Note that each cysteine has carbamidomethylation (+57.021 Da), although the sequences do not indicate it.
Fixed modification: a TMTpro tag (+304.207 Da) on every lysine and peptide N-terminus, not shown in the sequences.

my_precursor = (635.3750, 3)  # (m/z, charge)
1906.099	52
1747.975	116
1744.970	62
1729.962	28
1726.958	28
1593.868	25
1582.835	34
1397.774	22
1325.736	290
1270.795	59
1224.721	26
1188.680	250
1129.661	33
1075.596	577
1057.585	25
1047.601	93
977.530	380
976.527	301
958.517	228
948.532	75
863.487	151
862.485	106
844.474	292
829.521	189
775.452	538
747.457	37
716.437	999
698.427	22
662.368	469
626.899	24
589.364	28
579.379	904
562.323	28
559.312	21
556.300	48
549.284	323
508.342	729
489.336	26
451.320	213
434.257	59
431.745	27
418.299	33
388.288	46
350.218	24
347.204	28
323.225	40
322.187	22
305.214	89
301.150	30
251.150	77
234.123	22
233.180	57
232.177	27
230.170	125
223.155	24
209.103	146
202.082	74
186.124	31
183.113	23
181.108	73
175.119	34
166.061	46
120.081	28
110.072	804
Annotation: 451.320 = y1 +K, 508.342 = y2 +G, 579.379 = y3 +A, 716.437 = y4 +H, 829.521 = y5 +I, 1129.661 = y8 +SNV, 434.257 = b1 +E, 549.284 = b2 +D, 662.368 = b3 +L, 775.452 = b4 +L, 862.485 = b5 +S, 976.527 = b6 +N, 1075.596 = b7 +V, 1188.680 = b8 +I, 1325.736 = b9 +H, 698.427 = y4-H2O, 844.474 = b5-H2O, 958.517 = b6-H2O, 1057.585 = b7-H2O, 747.457 = a4, 948.532 = a6, 1047.601 = a7, 181.108 = int. HA-CO, 202.082 = int. SN, 209.103 = int. HA, 223.155 = int. IH-CO, 251.150 = int. IH, 301.150 = int. SNV, 322.187 = int. IHA, 350.218 = int. VIH, 110.072 = Imm-H, 305.214 = tag ion
First choice: EDLLSNVIHAGK
Certainty: almost certain
Mods: only the fixed ones
Elemental formula: C72[13C]14H144N18[15N]4O25
Calculated monoisotopic mass: 1903.1024 Da
Mass error: +0.4 ppm
Bond coverage: 11 of 11
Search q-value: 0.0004
Source protein: 4-aminobutyrate aminotransferase, mitochondrial (ABAT, A0A9F2R4H2)
Measured neutral mass: 1903.103 Da

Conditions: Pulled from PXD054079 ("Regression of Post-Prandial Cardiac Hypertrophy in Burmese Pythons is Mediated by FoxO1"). Sample source (organism): Python bivittatus. Conditions of this sample: material: heart ventricle tissue; mixed: pooled feeding timepoints (TMT multiplex). Proteins were digested with trypsin. Analysis was carried out on Q Exactive HF-X. Fragments with a clear isotope pattern were recalculated as singly charged ions.